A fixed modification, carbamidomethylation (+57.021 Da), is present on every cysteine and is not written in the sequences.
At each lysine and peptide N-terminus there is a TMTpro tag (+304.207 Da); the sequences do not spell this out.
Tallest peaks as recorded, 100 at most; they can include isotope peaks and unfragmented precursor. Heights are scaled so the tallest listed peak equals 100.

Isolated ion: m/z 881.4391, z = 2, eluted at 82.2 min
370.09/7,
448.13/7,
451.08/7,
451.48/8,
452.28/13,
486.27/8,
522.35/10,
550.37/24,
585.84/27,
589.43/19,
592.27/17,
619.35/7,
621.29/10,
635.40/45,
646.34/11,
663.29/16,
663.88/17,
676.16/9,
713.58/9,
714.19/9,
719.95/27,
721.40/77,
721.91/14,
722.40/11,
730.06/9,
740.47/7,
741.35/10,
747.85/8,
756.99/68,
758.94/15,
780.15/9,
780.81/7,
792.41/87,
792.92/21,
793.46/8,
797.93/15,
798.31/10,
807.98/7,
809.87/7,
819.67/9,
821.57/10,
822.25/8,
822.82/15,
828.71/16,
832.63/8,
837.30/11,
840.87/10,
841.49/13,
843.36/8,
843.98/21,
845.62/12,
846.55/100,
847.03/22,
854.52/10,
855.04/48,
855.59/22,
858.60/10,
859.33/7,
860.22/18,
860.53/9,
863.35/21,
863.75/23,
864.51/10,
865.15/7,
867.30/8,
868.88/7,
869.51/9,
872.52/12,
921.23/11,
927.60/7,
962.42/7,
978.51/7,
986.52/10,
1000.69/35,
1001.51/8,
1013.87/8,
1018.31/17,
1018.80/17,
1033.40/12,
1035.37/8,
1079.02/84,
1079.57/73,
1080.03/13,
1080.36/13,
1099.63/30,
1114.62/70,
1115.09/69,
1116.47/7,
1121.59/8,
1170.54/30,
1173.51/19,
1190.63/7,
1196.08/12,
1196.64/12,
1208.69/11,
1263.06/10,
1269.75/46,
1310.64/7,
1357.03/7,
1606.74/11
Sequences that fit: {"FHGPGWLAVGDAAC": 0.99}
Precursor mass error: +0.4 ppm
Explained intensity: 28%
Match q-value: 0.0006
Protein: FAD-binding protein (KY5_6674, A0A291QJE3)
Position in protein: 285-298
Peptide ends: one end was not made by the enzyme
Stretches of unproven order: P4-G5, G10-D11
Annotation: 452.28 is b1, 589.43 is b2, 592.27 is y6, 635.40 is b9^2, 646.34 is b3, 663.29 is y7, 721.40 is b11^2, 756.99 is b12^2, 792.41 is b13^2, 872.52 is prec-18^2, 962.42 is y9, 986.52 is b6, 1099.63 is b7, 1116.47 is y11, 1170.54 is b8, 1173.51 is y12, 1269.75 is b9, 1310.64 is y13

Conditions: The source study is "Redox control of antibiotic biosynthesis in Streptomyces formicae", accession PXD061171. In terms of species, the sample is from Streptomyces formicae. Sample conditions: material: whole-cell biomass; medium: SFM agar; time: 5 days growth. Peptides were produced with trypsin as the protease. Run on Orbitrap Eclipse, fragmented with CID. Expect fragment mass errors of up to 0.5 m/z.